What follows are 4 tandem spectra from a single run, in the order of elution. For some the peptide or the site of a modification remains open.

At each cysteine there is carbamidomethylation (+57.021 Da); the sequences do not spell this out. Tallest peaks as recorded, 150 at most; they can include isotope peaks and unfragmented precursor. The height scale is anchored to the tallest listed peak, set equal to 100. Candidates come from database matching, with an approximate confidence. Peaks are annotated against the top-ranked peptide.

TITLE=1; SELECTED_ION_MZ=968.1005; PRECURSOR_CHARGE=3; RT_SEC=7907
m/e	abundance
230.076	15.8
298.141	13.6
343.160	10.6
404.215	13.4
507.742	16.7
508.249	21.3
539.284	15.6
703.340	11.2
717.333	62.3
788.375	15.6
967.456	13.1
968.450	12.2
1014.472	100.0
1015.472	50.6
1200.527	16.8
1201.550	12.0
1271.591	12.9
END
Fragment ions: 404.22 is y3+ +EK(me)N, 717.33 is y6+ +PSE, 788.38 is y7+ +A, 1014.47 is y9+ +PE, 507.74 is y9++, 1200.53 is y11+ +GE, 1271.59 is y12+ +A, 230.08 is b2+ +DN, 343.16 is b3+ +L, 539.28 is b5-H2O+, 298.14 is int PEA, 1015.47 is y9+ M+1
Proposed sequence: DNLTLWTSDQAADAEAGEPEAPSEEK(me)N (25%) or DNLTLWTSDQAADAEAGEPEAPSEE(me)KN (10%) or none of these (65%)
The site of the modification is ambiguous.
Observed mass: 2901.280 Da

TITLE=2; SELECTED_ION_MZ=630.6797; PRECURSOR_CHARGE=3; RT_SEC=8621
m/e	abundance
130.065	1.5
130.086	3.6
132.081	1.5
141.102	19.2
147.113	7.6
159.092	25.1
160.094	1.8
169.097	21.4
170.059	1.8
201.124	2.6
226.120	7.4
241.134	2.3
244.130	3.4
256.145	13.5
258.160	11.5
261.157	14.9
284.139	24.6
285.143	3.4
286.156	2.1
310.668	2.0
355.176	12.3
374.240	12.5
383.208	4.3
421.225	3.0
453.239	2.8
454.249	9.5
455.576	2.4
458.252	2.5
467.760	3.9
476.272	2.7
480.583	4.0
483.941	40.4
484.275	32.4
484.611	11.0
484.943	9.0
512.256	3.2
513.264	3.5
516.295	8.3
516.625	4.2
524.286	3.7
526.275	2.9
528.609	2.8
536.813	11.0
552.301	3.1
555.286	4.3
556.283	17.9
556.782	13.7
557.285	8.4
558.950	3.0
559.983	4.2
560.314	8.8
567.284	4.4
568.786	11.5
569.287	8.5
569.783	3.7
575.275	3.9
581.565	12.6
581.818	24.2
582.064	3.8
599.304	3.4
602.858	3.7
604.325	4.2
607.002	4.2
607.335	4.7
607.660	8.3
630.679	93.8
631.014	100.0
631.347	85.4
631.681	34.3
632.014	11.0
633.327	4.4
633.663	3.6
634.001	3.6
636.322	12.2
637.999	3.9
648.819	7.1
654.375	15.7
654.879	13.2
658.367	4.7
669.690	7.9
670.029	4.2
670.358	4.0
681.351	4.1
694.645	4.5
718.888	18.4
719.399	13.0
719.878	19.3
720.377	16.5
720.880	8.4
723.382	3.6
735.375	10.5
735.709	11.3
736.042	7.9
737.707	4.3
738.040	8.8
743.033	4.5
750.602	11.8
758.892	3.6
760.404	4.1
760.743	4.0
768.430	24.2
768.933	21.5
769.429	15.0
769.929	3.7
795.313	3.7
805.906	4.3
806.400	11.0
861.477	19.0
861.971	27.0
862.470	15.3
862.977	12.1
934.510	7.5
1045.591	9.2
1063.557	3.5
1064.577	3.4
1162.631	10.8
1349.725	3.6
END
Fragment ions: -
Proposed sequence: no peptide assigned
Observed mass: 1889.017 Da

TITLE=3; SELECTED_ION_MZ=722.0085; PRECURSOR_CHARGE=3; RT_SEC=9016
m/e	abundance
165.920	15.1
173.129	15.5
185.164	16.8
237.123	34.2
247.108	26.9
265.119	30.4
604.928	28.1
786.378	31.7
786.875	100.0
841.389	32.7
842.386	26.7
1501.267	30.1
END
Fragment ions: 841.39 is y9+, 786.38 is y15++, 265.12 is b2+ +YT, 247.11 is b2-H2O+, 237.12 is a2+, 786.88 is y15++ M+1, 842.39 is y9+ M+1
Proposed sequence: YTMPVPCFNVINGGSHAGNK at M+1 (55%) or none of these (45%)
Observed mass: 2163.004 Da (M+1 peak)

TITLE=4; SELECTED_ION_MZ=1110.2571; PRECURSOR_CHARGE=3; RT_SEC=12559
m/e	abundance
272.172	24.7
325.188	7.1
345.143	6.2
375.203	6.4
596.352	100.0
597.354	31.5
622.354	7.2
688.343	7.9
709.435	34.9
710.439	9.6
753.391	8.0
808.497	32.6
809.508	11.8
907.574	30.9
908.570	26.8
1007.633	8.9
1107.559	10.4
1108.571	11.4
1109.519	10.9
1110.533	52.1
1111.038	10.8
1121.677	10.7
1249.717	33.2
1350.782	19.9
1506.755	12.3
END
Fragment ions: 272.17 is y2+ +PR, 596.35 is y6+, 709.44 is y7+ +I, 808.50 is y8+ +V, 907.57 is y9+ +V, 1121.68 is y11+ +DV, 1249.72 is y13+ +GA, 1350.78 is y14+ +T, 622.35 is b6+, 1107.56 is b10+, 1506.76 is y30-H2O++, 325.19 is int PVQ, 345.14 is int TGAD, 597.35 is y6+ M+1, 710.44 is y7+ M+1, 809.51 is y8+ M+1, 908.57 is y9+ M+1, 1108.57 is b10+ M+1
Proposed sequence: LPSPVQWPMAGNGGLEETLTGADVVVIPAGVPR at M+1 (75%) or LPSPVQWPMAGN(deam)GGLEETLTGADVVVIPAGVPR (15%)
Deamidation and a 13C precursor both add about 1 Da.
Observed mass: 3327.749 Da (M+1 peak)

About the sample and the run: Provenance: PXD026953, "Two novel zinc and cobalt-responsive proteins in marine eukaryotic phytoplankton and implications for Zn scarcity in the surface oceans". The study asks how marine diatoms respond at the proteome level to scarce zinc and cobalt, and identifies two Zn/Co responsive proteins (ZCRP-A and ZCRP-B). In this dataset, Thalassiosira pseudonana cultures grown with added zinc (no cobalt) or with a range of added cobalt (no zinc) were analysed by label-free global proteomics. Log-phase biomass pooled from duplicate cultures; SDS/HEPES lysis, DTT/iodoacetamide, magnetic bead (SP3-like) cleanup, overnight trypsin digestion; reverse-phase LC-MS/MS on a Q Exactive, technical triplicate injections, spectral counting. Experimental condition: organism: Thalassiosira pseudonana; strain: CCMP1335; material: whole cells; treatment: zinc added (no cobalt); time: log phase; medium: EDTA-buffered trace metal seawater medium. Digest: trypsin. MS used: Q Exactive.